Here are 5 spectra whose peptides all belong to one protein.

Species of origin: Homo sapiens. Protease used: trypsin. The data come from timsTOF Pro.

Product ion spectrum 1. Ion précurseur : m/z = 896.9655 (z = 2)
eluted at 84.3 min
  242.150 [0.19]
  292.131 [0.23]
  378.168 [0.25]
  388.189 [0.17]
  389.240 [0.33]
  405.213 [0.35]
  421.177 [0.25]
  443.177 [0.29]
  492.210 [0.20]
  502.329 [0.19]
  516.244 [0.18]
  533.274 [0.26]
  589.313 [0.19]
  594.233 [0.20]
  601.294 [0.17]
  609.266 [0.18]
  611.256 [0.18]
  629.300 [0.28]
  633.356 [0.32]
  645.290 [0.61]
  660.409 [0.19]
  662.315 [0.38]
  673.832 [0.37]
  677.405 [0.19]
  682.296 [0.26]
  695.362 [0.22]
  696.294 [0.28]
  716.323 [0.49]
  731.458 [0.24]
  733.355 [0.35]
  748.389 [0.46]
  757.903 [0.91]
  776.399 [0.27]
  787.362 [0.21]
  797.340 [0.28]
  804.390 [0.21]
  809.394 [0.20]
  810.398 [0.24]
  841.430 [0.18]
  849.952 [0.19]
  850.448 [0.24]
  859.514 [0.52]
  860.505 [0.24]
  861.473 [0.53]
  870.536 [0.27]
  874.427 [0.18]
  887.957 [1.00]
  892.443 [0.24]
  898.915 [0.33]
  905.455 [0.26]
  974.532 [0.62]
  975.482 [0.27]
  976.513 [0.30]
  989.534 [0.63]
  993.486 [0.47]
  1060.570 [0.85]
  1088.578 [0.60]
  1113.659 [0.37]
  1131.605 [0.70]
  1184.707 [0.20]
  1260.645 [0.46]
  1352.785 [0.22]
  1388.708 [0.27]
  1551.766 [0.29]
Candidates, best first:
#1 QLYQEAAQLDMLLEK | near certain, 99%
Fragment assignments:
m/z 389.240: y3+
m/z 502.329: y4+
m/z 633.356: y5+
m/z 748.389: y6+
m/z 861.473: y7+
m/z 989.534: y8+
m/z 1060.570: y9+
m/z 1131.605: y10+
m/z 1260.645: y11+
m/z 1388.708: y12+
m/z 1551.766: y13+
m/z 776.399: y13++
m/z 242.150: b2+
m/z 405.213: b3+
m/z 533.274: b4+
m/z 662.315: b5+
m/z 733.355: b6+
m/z 804.390: b7+
m/z 388.189: b3-NH3+
m/z 516.244: b4-NH3+
m/z 645.290: b5-NH3+
m/z 716.323: b6-NH3+
m/z 787.362: b7-NH3+
m/z 887.957: precursor-H2O++
m/z 292.131: internal YQ
m/z 492.210: internal YQEA

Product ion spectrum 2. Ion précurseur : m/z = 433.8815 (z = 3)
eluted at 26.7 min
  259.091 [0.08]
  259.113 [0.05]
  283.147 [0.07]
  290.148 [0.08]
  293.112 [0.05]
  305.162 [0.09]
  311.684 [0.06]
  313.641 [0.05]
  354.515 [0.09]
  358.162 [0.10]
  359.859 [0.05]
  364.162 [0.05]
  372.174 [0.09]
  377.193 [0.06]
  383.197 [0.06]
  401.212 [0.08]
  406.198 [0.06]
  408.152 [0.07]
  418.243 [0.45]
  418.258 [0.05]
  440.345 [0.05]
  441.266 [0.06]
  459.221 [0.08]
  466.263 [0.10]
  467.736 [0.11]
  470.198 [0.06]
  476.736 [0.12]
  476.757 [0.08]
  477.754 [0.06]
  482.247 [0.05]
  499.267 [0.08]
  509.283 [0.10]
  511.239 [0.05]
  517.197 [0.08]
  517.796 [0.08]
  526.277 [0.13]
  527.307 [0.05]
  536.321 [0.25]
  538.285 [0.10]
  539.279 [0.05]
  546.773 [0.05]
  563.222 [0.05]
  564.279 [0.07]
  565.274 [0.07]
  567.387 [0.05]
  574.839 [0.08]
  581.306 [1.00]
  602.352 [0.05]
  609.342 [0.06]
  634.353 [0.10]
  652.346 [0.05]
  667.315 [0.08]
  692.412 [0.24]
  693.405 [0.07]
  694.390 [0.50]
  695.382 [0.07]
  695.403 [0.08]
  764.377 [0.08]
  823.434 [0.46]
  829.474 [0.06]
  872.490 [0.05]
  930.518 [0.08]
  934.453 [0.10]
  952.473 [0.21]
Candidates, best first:
#1 M[+15.9949]TVEEIYKDR | near certain, 99%
Fragment assignments:
m/z 290.148: y2+
m/z 418.243: y3+
m/z 581.306: y4+
m/z 694.390: y5+
m/z 823.434: y6+
m/z 952.473: y7+
m/z 526.277: y8++
m/z 401.212: y3-NH3+
m/z 564.279: y4-NH3+
m/z 467.736: y7-H2O++
m/z 259.091: internal EE
m/z 358.162: internal VEE
m/z 406.198: internal EIY

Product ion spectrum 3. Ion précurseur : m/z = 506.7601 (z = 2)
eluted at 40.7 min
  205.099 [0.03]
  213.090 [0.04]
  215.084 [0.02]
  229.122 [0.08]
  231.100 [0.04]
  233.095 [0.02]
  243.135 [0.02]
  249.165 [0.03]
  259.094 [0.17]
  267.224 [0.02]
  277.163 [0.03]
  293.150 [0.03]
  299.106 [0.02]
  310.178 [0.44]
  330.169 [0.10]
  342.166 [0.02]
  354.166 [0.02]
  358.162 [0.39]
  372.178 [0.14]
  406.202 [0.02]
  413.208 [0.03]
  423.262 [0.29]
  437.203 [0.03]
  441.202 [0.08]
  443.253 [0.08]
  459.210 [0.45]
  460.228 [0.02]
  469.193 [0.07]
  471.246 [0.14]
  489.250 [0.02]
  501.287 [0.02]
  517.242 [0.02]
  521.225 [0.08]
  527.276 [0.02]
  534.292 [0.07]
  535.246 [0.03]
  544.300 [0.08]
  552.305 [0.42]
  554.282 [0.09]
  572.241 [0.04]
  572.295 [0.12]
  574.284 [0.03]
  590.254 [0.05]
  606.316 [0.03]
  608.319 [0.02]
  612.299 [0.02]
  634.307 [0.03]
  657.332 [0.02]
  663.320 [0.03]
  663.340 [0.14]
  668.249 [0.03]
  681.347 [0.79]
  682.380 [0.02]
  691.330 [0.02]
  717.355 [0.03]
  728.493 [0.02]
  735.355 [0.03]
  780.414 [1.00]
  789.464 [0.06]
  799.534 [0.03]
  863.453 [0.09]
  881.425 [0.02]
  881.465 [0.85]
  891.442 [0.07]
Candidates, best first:
#1 MTVEEIYK | near certain, 99%
Fragment assignments:
m/z 310.178: y2+
m/z 423.262: y3+
m/z 552.305: y4+
m/z 681.347: y5+
m/z 780.414: y6+
m/z 881.465: y7+
m/z 233.095: b2+
m/z 590.254: b5+
m/z 293.150: y2-NH3+
m/z 534.292: y4-H2O+
m/z 663.340: y5-H2O+
m/z 863.453: y7-H2O+
m/z 215.084: b2-H2O+
m/z 572.241: b5-H2O+
m/z 205.099: a2+
m/z 231.100: internal EE-CO
m/z 243.135: internal EI
m/z 259.094: internal EE
m/z 330.169: internal TVE
m/z 354.166: internal EEI-H2O
m/z 358.162: internal VEE
m/z 372.178: internal EEI
m/z 406.202: internal EIY
m/z 459.210: internal TVEE
m/z 471.246: internal VEEI

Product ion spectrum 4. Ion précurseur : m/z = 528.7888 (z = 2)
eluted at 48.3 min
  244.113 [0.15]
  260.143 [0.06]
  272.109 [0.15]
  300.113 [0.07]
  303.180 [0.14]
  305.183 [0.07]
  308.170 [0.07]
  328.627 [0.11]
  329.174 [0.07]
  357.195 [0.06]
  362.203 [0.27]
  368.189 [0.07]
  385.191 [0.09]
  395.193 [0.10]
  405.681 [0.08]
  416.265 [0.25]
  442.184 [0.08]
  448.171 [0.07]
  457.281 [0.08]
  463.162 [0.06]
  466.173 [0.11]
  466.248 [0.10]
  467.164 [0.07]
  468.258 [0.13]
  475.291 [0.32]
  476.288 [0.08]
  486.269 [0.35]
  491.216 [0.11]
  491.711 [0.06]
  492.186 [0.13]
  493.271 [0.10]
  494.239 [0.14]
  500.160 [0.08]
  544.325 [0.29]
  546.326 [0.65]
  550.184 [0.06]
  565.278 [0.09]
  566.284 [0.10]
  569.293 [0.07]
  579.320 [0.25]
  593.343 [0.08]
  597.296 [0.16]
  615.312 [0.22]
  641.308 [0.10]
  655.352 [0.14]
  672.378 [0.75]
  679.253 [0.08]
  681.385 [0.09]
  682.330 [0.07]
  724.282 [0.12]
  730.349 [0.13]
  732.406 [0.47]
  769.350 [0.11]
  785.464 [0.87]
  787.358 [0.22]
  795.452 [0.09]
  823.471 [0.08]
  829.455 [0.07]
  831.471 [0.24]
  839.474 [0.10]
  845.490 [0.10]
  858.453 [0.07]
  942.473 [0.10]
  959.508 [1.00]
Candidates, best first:
#1 PC[+71.0371]IQQIQR | near certain, 99%
Fragment assignments:
m/z 303.180: y2+
m/z 416.265: y3+
m/z 544.325: y4+
m/z 672.378: y5+
m/z 785.464: y6+
m/z 959.508: y7+
m/z 272.109: b2+
m/z 385.191: b3+
m/z 641.308: b5+
m/z 655.352: y5-NH3+
m/z 942.473: y7-NH3+
m/z 244.113: a2+
m/z 357.195: a3+

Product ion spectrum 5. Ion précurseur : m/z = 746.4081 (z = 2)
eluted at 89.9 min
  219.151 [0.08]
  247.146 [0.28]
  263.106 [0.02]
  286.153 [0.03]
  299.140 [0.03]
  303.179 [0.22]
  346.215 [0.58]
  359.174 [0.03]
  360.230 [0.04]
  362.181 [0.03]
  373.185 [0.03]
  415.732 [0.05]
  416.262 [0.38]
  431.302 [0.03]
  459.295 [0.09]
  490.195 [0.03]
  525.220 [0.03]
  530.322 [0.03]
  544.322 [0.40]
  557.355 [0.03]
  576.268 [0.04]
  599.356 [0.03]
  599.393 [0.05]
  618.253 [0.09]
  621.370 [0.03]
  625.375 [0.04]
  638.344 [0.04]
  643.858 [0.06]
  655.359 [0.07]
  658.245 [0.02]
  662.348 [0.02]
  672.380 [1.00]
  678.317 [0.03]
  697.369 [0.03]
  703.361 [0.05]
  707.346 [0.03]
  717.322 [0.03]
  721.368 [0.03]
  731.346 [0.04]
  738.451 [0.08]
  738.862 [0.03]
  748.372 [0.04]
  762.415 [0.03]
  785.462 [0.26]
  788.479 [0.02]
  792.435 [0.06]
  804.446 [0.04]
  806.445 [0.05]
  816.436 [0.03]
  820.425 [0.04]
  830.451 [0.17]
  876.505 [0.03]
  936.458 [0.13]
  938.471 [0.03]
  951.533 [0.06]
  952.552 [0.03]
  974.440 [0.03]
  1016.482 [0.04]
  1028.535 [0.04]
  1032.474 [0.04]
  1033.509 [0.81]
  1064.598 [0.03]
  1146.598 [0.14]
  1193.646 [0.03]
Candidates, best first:
#1 VFVLPC[+47.9847]IQQIQR | very likely, 90%
Fragment assignments:
m/z 303.179: y2+
m/z 416.262: y3+
m/z 544.322: y4+
m/z 672.380: y5+
m/z 785.462: y6+
m/z 936.458: y7+
m/z 1033.509: y8+
m/z 1146.598: y9+
m/z 247.146: b2+
m/z 346.215: b3+
m/z 459.295: b4+
m/z 707.346: b6+
m/z 820.425: b7+
m/z 286.153: y2-NH3+
m/z 655.359: y5-NH3+
m/z 1016.482: y8-NH3+
m/z 219.151: a2+
m/z 431.302: a4+
m/z 792.435: a7+
m/z 360.230: internal FVL
m/z 490.195: internal PC[+47.9847]IQ
m/z 618.253: internal PC[+47.9847]IQQ
m/z 731.346: internal PC[+47.9847]IQQI

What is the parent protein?
Flotillin-1 (FLOT1, O75955).

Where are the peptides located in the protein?
VFVLPCIQQIQR (29-40), PCIQQIQR (33-40), MTVEEIYK (115-122), MTVEEIYKDR (115-124), QLYQEAAQLDMLLEK (346-360).

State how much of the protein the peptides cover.
A total of 37 of 427 residues (9%).